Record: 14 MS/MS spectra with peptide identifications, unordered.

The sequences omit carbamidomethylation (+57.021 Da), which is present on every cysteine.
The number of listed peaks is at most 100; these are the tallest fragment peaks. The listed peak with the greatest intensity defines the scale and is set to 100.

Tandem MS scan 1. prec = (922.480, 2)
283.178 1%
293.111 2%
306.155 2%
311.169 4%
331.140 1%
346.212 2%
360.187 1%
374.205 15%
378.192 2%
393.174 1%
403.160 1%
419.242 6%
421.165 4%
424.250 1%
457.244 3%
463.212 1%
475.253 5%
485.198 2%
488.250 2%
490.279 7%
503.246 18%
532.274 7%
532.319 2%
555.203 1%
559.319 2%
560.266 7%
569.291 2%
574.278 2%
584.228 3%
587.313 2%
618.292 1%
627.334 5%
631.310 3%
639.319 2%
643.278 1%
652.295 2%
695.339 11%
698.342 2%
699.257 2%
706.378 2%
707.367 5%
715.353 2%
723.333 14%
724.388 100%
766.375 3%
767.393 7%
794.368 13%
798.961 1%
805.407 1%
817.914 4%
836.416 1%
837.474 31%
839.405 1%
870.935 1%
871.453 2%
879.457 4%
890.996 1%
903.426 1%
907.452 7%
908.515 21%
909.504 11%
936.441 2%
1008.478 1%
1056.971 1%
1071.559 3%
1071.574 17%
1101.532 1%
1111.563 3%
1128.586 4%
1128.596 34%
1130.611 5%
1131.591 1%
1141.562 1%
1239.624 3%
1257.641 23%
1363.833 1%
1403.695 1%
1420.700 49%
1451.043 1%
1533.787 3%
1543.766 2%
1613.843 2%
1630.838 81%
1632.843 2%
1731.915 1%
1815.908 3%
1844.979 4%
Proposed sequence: RGARGEPGPSGLPGPPGER
Chance of being right: 90%
Chemical formula: C77H126N28O25
Calculated mass: 1842.9449 Da
Peak annotations: b11-NH3²⁺ at 503.246, y11²⁺ at 532.274, b6 at 627.334, b7-H2O at 706.378, b7-NH3 at 707.367, b7 at 724.388, y15 at 1403.695, y17 at 1630.838

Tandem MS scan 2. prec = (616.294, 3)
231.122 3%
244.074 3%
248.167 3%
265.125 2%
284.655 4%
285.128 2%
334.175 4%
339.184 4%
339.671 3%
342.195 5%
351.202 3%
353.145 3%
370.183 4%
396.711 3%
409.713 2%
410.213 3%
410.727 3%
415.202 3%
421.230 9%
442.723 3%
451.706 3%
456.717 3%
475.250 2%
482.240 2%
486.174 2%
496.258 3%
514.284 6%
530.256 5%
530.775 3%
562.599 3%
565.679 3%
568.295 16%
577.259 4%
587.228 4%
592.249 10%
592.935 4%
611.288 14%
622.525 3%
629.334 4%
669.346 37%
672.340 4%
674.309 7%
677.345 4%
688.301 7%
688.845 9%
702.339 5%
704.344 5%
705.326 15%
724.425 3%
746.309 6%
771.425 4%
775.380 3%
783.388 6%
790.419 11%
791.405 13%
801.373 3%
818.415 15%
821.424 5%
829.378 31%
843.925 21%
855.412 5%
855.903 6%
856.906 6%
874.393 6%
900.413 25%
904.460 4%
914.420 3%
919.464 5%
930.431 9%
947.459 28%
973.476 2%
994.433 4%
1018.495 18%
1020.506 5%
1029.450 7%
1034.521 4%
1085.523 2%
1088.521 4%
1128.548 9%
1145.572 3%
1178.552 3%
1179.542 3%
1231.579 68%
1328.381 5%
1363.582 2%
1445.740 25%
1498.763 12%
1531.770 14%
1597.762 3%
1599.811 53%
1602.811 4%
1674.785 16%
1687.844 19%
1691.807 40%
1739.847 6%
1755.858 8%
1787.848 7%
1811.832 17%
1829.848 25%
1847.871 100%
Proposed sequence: CSTSRLLEACTFHKH
Chance of being right: 99%
Chemical formula: C77H123N25O24S2
Calculated mass: 1845.8614 Da
Peak annotations: y4²⁺ at 284.655, b7²⁺ at 409.713, b7²⁺+i at 410.213, y3 at 421.230, y4 at 568.295, b5 at 592.249, y5 at 669.346, b6-NH3 at 688.301, b6 at 705.326, a7 at 790.419, y13-H2O²⁺ at 791.405, b7 at 818.415, y6 at 829.378, y14²⁺ at 843.925, y7 at 900.413, a8 at 919.464, b8-NH3 at 930.431, b8 at 947.459, b9 at 1018.495, y8 at 1029.450, b10 at 1178.552, y12 at 1498.763, y13 at 1599.811, b14-NH3 at 1674.785, b14 at 1691.807

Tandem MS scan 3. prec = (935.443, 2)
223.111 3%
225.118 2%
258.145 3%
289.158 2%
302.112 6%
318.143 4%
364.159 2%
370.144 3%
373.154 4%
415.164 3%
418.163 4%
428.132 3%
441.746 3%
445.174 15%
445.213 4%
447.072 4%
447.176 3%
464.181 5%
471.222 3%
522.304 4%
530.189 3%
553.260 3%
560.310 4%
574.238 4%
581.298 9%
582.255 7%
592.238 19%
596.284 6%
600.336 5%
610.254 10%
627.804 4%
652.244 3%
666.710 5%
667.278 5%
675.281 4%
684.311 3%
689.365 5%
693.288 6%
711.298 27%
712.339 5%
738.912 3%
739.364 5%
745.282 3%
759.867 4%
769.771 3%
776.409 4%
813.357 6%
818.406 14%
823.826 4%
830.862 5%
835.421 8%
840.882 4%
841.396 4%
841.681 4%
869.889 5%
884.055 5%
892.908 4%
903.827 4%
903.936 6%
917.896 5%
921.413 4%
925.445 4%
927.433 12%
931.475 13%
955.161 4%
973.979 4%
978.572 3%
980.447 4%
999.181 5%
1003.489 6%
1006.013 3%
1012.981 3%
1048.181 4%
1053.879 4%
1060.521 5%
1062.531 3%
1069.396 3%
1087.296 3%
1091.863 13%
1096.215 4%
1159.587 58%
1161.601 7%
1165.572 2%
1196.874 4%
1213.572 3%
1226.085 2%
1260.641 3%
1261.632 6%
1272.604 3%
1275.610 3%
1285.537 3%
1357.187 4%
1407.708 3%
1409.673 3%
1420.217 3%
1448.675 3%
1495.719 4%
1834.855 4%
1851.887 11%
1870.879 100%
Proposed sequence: DPYSFTPMLEEGTLNR
Chance of being right: 99%
Chemical formula: C82H124N20O28S
Calculated mass: 1868.8615 Da
Peak annotations: y2 at 289.158, b4-H2O at 445.174, y5 at 560.310, b5-H2O at 592.238, b5 at 610.254, y6 at 689.365, b6-H2O at 693.288, b6 at 711.298, y13-NH3²⁺ at 739.364, y7 at 818.406, y8 at 931.475, y9 at 1062.531, y10 at 1159.587, y11 at 1260.641, y12 at 1407.708

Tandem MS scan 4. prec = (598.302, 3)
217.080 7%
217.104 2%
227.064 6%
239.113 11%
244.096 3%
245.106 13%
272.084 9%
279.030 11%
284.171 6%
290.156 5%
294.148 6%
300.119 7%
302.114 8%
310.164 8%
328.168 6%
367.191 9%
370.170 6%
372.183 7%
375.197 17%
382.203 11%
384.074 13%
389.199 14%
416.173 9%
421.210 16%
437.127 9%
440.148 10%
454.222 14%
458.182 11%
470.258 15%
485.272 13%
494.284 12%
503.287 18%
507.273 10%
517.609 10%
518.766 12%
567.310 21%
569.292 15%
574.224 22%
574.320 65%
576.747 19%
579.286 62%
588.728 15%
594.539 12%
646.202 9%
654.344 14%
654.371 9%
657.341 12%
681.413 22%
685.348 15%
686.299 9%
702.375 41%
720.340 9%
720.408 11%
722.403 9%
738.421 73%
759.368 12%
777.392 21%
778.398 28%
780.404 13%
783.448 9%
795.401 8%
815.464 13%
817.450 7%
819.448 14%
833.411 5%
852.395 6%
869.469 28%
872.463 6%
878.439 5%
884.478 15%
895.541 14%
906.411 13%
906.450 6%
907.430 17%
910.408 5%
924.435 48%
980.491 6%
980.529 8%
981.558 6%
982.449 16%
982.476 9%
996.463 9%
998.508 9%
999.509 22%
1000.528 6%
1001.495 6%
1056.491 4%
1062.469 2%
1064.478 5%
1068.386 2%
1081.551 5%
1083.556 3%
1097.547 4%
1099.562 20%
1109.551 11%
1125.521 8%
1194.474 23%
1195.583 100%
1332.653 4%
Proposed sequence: HTISGTPTEMGNLGLHK
Chance of being right: 90%
Chemical formula: C76H125N23O25S
Calculated mass: 1791.8938 Da
Peak annotations: b2 at 239.113, y2 at 284.171, b8-H2O²⁺ at 389.199, b6-H2O at 579.286, y6 at 681.413, y7 at 738.421, b8-H2O at 777.392, b8 at 795.401, y8 at 869.469, b9 at 924.435, y9-H2O at 980.491, y9 at 998.508, y10-H2O at 1081.551, y10 at 1099.562

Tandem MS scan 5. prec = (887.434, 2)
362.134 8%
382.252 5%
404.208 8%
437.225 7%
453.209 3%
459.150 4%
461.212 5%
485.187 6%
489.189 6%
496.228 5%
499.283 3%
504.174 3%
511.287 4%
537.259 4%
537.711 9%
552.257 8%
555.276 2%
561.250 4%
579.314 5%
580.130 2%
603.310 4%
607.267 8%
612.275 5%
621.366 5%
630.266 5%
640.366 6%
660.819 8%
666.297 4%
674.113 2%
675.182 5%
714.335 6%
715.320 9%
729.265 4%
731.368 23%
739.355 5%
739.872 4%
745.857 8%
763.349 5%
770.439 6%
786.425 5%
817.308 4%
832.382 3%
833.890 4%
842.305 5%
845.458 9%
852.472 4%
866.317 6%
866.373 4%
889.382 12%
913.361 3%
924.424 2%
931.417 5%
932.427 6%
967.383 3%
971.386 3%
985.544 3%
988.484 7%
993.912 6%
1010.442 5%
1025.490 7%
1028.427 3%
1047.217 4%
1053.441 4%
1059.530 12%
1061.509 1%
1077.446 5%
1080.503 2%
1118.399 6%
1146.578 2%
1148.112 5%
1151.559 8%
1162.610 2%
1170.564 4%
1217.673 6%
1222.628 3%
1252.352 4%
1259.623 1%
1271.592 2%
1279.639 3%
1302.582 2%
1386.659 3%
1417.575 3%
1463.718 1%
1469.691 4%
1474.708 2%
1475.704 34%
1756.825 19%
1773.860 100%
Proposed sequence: WLHDYNTLPGSSIDR
Chance of being right: 90%
Chemical formula: C79H116N22O25
Calculated mass: 1772.8482 Da
Peak annotations: b3 at 437.225, b4 at 552.257, y12-NH3²⁺ at 660.819, y7-NH3 at 714.335, b5 at 715.320, y7 at 731.368, b8-H2O at 1025.490, y10 at 1059.530, y11 at 1222.628, y13 at 1474.708, precursor at 1773.860

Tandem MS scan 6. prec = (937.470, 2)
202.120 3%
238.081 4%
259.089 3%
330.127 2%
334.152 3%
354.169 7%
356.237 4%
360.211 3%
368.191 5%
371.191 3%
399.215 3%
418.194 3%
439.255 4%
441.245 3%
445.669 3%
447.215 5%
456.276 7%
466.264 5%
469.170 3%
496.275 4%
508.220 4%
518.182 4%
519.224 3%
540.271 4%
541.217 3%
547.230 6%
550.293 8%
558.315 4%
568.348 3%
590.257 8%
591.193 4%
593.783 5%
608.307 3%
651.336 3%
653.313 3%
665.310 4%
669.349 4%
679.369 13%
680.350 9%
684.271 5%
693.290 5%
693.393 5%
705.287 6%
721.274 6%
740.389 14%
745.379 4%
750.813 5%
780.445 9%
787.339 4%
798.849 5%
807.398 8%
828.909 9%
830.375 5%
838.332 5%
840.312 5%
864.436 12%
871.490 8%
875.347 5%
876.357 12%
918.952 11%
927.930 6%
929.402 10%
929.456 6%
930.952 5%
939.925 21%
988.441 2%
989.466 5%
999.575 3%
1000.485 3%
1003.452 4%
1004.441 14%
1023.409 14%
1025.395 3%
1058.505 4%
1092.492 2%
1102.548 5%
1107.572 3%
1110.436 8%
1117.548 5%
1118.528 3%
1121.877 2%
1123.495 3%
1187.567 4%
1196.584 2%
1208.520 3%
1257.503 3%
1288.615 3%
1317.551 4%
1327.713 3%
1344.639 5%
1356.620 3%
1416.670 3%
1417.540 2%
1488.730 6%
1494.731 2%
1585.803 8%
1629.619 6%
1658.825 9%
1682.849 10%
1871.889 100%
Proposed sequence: GQSISITAIKPCAEEAAQ
Chance of being right: 99%
Chemical formula: C78H132N22O29S
Calculated mass: 1872.9251 Da
Peak annotations: b4-H2O at 368.191, y4 at 418.194, y5 at 547.230, b7-H2O at 669.349, b8-H2O at 740.389, b16²⁺ at 828.909, b17²⁺ at 864.436, b9 at 871.490, y8 at 875.347, b10 at 999.575, y9 at 1003.452, y11 at 1187.567, y12 at 1288.615, b13 at 1327.713, y14 at 1488.730, b15 at 1585.803

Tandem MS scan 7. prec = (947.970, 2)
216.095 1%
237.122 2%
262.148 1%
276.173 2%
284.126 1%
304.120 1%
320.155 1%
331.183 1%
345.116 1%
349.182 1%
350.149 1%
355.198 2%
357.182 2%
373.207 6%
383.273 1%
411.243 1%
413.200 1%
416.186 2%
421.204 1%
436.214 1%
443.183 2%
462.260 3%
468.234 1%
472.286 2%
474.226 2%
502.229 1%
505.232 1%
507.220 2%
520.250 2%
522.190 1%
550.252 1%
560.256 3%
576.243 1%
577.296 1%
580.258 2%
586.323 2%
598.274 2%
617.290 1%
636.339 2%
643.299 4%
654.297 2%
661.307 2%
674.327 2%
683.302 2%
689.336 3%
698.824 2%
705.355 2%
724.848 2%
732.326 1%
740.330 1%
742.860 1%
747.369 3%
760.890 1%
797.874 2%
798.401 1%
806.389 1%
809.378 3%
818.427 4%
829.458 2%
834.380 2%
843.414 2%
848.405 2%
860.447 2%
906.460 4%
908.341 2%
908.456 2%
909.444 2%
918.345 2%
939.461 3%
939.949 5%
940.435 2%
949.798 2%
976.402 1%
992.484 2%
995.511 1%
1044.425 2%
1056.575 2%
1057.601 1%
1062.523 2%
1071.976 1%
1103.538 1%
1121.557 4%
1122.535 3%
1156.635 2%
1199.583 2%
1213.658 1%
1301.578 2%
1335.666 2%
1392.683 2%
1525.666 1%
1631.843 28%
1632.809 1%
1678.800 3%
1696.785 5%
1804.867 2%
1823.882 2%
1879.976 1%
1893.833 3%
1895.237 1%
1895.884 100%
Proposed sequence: LSSSQGTIESSLQDISSR
Chance of being right: 90%
Chemical formula: C76H131N23O33
Calculated mass: 1893.9280 Da
Peak annotations: y2 at 262.148, y3 at 349.182, b4-H2O at 357.182, y4 at 462.260, b6 at 560.256, y5 at 577.296, b7-H2O at 643.299, b7 at 661.307, y6 at 705.355, y14²⁺ at 760.890, y7 at 818.427, precursor-NH3²⁺ at 939.461, y9 at 992.484, y10-H2O at 1103.538, y10 at 1121.557, y12 at 1335.666, y13 at 1392.683

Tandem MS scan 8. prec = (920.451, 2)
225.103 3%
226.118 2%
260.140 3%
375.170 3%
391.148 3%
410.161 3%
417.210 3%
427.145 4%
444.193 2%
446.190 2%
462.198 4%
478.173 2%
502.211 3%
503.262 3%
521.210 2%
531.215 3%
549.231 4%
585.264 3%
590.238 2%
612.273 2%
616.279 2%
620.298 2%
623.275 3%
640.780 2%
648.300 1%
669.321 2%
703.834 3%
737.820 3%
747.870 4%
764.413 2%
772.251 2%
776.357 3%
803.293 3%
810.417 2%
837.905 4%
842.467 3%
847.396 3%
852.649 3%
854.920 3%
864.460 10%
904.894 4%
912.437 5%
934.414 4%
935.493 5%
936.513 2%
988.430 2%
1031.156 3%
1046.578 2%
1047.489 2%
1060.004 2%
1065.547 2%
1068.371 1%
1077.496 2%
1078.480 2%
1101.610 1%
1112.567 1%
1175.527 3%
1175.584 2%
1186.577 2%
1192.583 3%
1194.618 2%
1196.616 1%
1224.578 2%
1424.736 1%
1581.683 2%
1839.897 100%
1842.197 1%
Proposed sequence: MKDSSVQEATSTSDILK
Chance of being right: 99%
Chemical formula: C75H130N20O31S
Calculated mass: 1838.8932 Da
Peak annotations: b2 at 260.140, b3 at 375.170, b4-H2O at 444.193, b4 at 462.198, b5-H2O at 531.215, b5 at 549.231, a6 at 620.298, b6 at 648.300, b7 at 776.357, b16²⁺ at 847.396, y16²⁺ at 854.920, y8 at 864.460, y9 at 935.493, b10 at 1077.496, y11-NH3 at 1175.584, y11 at 1192.583, precursor at 1839.897

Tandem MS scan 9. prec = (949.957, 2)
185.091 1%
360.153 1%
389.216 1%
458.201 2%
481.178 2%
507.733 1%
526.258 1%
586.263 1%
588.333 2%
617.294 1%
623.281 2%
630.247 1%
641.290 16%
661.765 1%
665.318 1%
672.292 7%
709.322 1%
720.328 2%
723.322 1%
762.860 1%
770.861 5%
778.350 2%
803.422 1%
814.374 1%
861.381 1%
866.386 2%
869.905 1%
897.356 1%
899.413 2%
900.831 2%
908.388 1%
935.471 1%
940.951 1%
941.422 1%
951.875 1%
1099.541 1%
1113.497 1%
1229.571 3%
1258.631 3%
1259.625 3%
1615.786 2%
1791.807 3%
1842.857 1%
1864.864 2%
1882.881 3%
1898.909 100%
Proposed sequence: GPENKDPQTESQQLEAK
Chance of being right: 90%
Chemical formula: C78H127N23O32
Calculated mass: 1897.9017 Da
Peak annotations: b5 at 526.258, y5 at 588.333, b6-H2O at 623.281, b6 at 641.290, b13²⁺ at 720.328, y7 at 803.422, b8 at 866.386, precursor-H2O²⁺ at 940.951, y11 at 1258.631, y11+i at 1259.625, y14 at 1615.786, precursor at 1898.909

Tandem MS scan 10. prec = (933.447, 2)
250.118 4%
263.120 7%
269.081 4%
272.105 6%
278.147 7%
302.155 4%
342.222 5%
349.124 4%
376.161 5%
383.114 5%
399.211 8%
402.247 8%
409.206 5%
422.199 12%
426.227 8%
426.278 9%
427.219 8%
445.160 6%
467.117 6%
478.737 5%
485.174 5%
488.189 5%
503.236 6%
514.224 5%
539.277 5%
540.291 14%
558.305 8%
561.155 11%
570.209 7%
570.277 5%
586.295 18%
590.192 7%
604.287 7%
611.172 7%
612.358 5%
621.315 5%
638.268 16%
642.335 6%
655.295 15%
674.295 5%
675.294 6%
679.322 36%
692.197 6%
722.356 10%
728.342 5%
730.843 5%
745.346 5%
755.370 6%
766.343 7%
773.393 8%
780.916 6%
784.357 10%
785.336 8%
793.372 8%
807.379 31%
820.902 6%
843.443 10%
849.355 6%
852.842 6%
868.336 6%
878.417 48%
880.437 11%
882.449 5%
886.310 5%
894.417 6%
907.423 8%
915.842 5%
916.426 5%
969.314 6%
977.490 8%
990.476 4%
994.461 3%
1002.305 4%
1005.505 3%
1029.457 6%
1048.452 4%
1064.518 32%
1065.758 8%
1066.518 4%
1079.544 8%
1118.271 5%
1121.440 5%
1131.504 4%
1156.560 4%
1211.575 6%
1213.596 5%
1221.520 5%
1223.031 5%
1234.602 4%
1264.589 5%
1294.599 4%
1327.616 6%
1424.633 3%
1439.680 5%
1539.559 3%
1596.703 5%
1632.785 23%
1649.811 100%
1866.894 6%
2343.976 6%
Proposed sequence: ESPLNNFSVAQCQLMK
Chance of being right: 99%
Chemical formula: C79H128N22O26S2
Calculated mass: 1864.8812 Da
Peak annotations: y2 at 278.147, int. NNF at 376.161, b4-H2O at 409.206, b4 at 427.219, int. AQCQ at 488.189, int. PLNNF at 586.295, b6-NH3 at 638.268, b6 at 655.295, y5 at 679.322, b7-H2O at 784.357, b7-NH3 at 785.336, y6 at 807.379, y7 at 878.417, y8 at 977.490, y9 at 1064.518, y10 at 1211.575, y12 at 1439.680, y14-NH3 at 1632.785, y14 at 1649.811

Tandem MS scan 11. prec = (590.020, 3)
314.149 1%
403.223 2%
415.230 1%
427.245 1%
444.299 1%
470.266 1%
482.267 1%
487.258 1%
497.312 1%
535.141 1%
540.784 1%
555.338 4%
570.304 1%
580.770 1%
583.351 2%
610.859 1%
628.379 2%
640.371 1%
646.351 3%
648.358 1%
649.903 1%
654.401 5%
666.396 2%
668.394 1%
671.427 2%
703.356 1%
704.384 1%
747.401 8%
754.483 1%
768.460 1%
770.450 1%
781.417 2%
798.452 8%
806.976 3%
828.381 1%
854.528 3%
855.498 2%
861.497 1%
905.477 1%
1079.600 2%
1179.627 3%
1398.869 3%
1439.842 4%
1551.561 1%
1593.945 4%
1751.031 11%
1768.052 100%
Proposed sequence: RDVVLTNVTVVQLRR
Chance of being right: 90%
Chemical formula: C76H138N26O22
Calculated mass: 1767.0479 Da
Peak annotations: y3 at 444.299, b4 at 470.266, y4-NH3 at 555.338, b5 at 583.351, y11²⁺ at 649.903, y5-NH3 at 654.401, b6-H2O at 666.396, y5 at 671.427, a7 at 770.450, b7-NH3 at 781.417, b7 at 798.452, y7-NH3 at 854.528, b10-H2O at 1079.600, b14 at 1593.945, precursor at 1768.052

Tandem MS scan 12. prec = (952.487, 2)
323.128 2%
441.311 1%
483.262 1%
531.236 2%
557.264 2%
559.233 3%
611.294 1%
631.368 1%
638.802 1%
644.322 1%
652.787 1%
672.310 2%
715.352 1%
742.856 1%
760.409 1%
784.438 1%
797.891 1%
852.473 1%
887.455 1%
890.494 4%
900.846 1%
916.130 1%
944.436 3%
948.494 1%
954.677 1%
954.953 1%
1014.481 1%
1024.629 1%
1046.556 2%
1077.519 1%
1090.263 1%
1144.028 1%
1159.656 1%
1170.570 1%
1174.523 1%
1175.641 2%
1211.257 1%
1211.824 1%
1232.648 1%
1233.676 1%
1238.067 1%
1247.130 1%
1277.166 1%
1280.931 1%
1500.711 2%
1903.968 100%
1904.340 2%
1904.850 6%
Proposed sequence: [Gln->pyro-Glu]-QFYHLGWVTGTGGGISLK
Chance of being right: 90%
Chemical formula: C90H130N22O24
Calculated mass: 1902.9628 Da
Peak annotations: a4 at 531.236, b4 at 559.233, y7 at 631.368, a5 at 644.322, b5 at 672.310, y10 at 890.494, b8 at 1014.481, y12 at 1175.641, y13 at 1232.648, precursor at 1903.968

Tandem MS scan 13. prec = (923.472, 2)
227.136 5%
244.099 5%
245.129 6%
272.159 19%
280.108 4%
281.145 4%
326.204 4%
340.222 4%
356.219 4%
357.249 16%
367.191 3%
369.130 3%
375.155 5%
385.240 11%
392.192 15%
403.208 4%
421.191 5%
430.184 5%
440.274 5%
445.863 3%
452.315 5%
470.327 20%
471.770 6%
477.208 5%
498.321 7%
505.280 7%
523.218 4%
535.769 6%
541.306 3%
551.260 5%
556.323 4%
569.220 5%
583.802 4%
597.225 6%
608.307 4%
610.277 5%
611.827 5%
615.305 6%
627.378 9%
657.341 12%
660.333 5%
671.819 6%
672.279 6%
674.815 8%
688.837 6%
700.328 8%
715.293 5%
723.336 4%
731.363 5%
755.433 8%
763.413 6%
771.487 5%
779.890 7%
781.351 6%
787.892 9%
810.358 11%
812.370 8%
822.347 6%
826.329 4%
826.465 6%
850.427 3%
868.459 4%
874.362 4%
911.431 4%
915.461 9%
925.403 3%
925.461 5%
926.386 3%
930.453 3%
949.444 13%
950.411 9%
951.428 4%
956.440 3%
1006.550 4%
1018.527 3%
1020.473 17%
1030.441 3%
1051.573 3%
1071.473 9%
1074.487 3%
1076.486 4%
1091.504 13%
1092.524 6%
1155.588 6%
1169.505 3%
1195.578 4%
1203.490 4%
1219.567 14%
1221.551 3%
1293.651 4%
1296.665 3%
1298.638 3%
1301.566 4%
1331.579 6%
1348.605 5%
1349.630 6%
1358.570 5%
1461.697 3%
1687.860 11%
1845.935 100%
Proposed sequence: SALLLEQAAHCFINMK
Chance of being right: 99%
Chemical formula: C81H132N22O23S2
Calculated mass: 1844.9277 Da
Peak annotations: b3 at 272.159, int. LLE at 356.219, a4 at 357.249, b4 at 385.240, y3 at 392.192, int. CFI at 421.191, b5 at 498.321, y4 at 505.280, y10²⁺ at 610.277, b6 at 627.378, y11²⁺ at 674.815, y12²⁺ at 731.363, b7 at 755.433, y13²⁺ at 787.892, y6 at 812.370, b8 at 826.465, b15²⁺ at 850.427, y7 at 949.444, y8 at 1020.473, y9-NH3 at 1074.487, y9 at 1091.504, y10 at 1219.567, y11-NH3 at 1331.579, y11 at 1348.605, y12 at 1461.697, y14 at 1687.860, precursor at 1845.935

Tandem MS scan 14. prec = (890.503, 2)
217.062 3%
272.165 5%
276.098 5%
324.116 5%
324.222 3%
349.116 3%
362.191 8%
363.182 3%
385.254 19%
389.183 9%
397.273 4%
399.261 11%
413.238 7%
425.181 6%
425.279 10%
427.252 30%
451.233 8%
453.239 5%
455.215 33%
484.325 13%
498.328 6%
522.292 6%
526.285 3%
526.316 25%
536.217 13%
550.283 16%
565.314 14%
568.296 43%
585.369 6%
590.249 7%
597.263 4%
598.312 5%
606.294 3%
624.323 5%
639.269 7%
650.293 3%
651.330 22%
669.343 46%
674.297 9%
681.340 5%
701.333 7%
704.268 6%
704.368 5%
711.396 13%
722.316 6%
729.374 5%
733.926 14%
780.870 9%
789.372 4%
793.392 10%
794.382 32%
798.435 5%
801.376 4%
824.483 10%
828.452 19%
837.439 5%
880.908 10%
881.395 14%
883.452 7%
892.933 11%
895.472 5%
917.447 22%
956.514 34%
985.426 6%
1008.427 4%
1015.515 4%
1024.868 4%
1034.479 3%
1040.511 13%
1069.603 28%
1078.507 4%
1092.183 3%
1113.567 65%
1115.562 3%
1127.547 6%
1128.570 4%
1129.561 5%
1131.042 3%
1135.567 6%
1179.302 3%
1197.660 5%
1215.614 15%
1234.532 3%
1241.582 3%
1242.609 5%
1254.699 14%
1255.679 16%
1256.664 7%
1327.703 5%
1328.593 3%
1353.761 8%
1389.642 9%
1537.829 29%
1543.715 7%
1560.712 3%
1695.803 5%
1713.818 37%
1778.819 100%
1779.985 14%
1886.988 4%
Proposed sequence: ALELVGQLQDQTVLPR
Chance of being right: 99%
Chemical formula: C78H134N22O25
Calculated mass: 1778.9890 Da
Peak annotations: y2 at 272.165, y3 at 385.254, a4 at 399.261, b4 at 427.252, y4 at 484.325, a5 at 498.328, b5 at 526.316, y5 at 585.369, b7 at 711.396, y13²⁺ at 733.926, y14²⁺ at 798.435, b8 at 824.483, y7 at 828.452, y8 at 956.514, y9 at 1069.603, y10 at 1197.660, y11 at 1254.699, y12 at 1353.761, precursor at 1779.985

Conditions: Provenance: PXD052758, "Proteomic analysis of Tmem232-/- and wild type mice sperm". Sample: Mus musculus. Proteins were digested with trypsin. Measurements were performed with timsTOF Pro as the instrument. Processing: isotope clusters collapsed and converted to charge 1; other peaks left as measured.